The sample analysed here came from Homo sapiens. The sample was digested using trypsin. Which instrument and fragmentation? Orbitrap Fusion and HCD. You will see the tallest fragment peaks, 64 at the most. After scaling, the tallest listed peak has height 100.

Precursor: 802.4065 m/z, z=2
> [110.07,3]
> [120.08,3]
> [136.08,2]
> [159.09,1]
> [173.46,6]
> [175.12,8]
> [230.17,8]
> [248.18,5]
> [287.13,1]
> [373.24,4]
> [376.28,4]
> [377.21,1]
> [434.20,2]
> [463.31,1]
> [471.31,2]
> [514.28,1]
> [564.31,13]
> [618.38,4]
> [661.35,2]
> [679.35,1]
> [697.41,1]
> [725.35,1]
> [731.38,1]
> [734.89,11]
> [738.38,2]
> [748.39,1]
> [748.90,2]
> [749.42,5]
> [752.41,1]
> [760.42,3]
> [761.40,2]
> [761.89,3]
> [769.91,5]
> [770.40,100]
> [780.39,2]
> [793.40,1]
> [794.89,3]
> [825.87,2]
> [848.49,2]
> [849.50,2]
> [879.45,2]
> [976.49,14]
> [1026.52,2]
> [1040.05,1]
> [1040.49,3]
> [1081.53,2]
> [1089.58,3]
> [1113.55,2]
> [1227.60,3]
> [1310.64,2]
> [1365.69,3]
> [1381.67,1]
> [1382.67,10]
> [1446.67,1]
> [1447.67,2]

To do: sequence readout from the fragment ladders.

The precursor m/z of 802.4065 at charge 2+ translates to a neutral mass of 1602.798 Da.

y fragments, read from the C-terminus, starting with one water and one proton (19.018):
y1 175.12: +156.10 = R
y(n) 564.31: +389.19 = a stretch that the mass alone does not identify
y(n) 679.35: +115.04 = D
y(n) 780.39: +101.04 = T
y(n) 879.45: +99.06 = V
y(n) 1026.52: +147.07 = F
y(n) 1113.55: +87.03 = S
y(n) 1227.60: +114.05 = N
Intact peptide (MH+) less the final y ion: 376.21 = M(+15.99) with the terminal +229.16

The b series is read from the N-terminus and starts from a proton (1.007):
b1 377.21: +376.20 = M(+15.99) with the terminal +229.16
b(n) 725.35: +348.14 = a stretch that the mass alone does not identify
b(n) 1040.49: +315.14 = perhaps E + W (order unknown)

Reading, N- to C-terminus: (+229.16)-M(+15.99)NSFVTD[389.19 Da]R (unresolved stretches are given as masses).

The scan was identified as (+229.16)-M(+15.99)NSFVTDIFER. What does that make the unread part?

Gap 389.19 -> IFE (389.195)
Its calculated mass is 1602.791 Da, and the precursor gives 1602.798.

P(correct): 99%
Peaks accounted for: 120.08 (imm F), 175.12 (y1), 230.17 (whole tag), 287.13 (y2-NH3), 377.21 (b1), 434.20 (y3-NH3), 514.28 (b3-CH4SO), 564.31 (y4), 661.35 (b4-CH4SO), 679.35 (y5), 725.35 (b4), 760.42 (b5-CH4SO), 770.40 (precursor-CH4SO++), 780.39 (y6), 793.40 (precursor-H2O++), 879.45 (y7), 976.49 (b7-CH4SO), 1026.52 (y8), 1040.49 (b7), 1089.58 (b8-CH4SO), 1113.55 (y9), 1227.60 (y10), 1365.69 (b10-CH4SO)